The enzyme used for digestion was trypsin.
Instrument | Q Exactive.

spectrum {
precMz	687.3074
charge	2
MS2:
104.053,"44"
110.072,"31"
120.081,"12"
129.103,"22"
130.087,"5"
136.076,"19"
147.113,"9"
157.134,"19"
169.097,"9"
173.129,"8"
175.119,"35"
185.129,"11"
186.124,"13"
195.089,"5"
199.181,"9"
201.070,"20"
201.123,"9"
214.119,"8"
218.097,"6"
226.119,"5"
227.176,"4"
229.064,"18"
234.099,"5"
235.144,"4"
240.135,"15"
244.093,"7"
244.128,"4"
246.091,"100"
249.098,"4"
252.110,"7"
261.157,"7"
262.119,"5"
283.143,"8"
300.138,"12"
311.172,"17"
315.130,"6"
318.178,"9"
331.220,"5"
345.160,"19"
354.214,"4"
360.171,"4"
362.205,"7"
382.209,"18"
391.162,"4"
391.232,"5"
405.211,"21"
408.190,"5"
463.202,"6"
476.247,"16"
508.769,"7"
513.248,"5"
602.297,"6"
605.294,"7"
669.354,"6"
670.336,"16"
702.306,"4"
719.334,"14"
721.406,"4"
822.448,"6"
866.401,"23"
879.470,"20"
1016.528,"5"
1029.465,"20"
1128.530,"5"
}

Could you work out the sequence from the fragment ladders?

Neutral precursor mass: 1372.600 Da, from m/z 687.3074 at charge 2+.

Beginning at water plus a proton (19.018), read the y ions from the C-terminus:
y1 147.113: +128.095 = K
y2 261.157: +114.044 = N
y3 318.178: +57.021 = G
y4 405.211: +87.033 = S
y5 476.247: +71.036 = A
y6 605.294: +129.047 = E
y7 719.334: +114.040 = N
y8 866.401: +147.067 = F
y9 1029.465: +163.064 = Y
y10 1128.530: +99.065 = V
Interval from the last y ion to the full peptide (MH+): 245.08 = a gap that fits M + N (order open)

b ions read from the N-terminal end; the starting point is a proton (1.007):
b2 246.091: +245.084 = a gap that fits M + N (order open)
b3 345.160: +99.069 = V

The steps fix <gap 245.084>VYFNEASGNK, where a mass stands for residues that they leave open.

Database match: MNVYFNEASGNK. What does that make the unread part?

The gap of 245.084 is MN, calculated 245.083.
The whole peptide comes to 1372.608 Da, against 1372.600 measured.

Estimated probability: 0.99
Interpreted peaks: 104.053 (imm. M) | 120.081 (imm. F) | 129.103 (y1-H2O) | 130.087 (y1-NH3) | 136.076 (imm. Y) | 147.113 (y1) | 186.124 (internal NV-CO) | 214.119 (internal NV) | 218.097 (a2) | 229.064 (b2-NH3) | 244.093 (internal NE) | 244.128 (y2-NH3) | 246.091 (b2) | 261.157 (y2) | 262.119 (internal FN) | 315.130 (internal NEA) | 318.178 (y3) | 345.160 (b3) | 360.171 (y7++) | 391.162 (internal FNE) | 405.211 (y4) | 476.247 (y5) | 605.294 (y6) | 702.306 (y7-NH3) | 719.334 (y7) | 866.401 (y8) | 1029.465 (y9) | 1128.530 (y10)